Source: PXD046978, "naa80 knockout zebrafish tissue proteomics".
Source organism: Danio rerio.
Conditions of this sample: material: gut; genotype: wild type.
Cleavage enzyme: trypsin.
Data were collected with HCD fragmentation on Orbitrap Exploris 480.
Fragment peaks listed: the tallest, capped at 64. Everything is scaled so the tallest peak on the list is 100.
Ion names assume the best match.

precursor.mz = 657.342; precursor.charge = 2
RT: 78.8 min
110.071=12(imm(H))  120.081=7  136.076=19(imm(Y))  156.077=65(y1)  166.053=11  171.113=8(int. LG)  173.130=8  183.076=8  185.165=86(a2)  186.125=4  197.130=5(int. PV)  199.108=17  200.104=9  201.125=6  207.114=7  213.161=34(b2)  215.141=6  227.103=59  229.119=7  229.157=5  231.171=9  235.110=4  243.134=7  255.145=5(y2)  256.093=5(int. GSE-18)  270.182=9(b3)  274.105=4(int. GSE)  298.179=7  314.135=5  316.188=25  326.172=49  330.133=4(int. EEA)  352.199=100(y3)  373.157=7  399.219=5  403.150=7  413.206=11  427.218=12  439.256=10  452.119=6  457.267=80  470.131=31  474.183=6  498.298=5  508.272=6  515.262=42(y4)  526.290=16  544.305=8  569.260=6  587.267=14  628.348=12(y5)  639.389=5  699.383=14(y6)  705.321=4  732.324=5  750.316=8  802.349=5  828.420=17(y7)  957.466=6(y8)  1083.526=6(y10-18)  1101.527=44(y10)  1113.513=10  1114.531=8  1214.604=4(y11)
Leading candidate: VLGSEEALYPVH
Match confidence: very high, 99%
PTMs: none | Elemental formula: C60H92N14O19 | Calculated mass: 1312.6663 Da | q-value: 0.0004 | Protein: Amine oxidase [flavin-containing] (mao, Q6NSN2) | Organism: Danio rerio | Observed mass: 1312.669 Da | Peptide ends: one end was not made by the enzyme | Residues whose order the peaks leave open: none